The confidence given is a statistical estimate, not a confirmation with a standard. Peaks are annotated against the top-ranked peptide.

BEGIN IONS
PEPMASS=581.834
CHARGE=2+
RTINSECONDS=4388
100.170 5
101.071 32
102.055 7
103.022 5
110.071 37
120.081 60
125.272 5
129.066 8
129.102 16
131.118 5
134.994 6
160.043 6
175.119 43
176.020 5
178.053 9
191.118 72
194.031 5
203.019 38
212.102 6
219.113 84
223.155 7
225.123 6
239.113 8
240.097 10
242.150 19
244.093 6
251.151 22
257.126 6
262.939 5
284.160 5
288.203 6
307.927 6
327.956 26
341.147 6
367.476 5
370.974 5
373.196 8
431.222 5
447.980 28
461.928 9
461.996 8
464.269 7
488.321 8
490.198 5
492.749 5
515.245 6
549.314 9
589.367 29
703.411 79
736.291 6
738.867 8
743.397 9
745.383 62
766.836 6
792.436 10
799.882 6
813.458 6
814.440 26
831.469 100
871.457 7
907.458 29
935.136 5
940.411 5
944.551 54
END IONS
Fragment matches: y1 +R 175.119, y2 +I 288.203, y4 +SL 488.321, y5 +T 589.367, y6 +N 703.411, y7 +Q 831.469, y8 +I 944.551, b2 +AF 219.113, y7-H2O 813.458, y7-NH3 814.440, y8-NH3(2+) 464.269, a2 191.118, internal IQ 242.150, imm. Q 101.071, imm. F 120.081
First choice: AFIQNTSLIR
Probability correct: 0.99
Modified residues: none | Formula: C52H87N15O15 | Explained intensity: 55% | Bonds covered: 7 of 9 | Protein's organism: Homo sapiens | Measured neutral mass: 1161.653 Da | Residues the ladder does not order: A1-F2, S7-L8

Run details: The sample is from Homo sapiens. Sample conditions: strain: U2OS; material: cells; method: Q Exactive HF. Proteins were proteolysed with trypsin. Precursor fragmentation: HCD.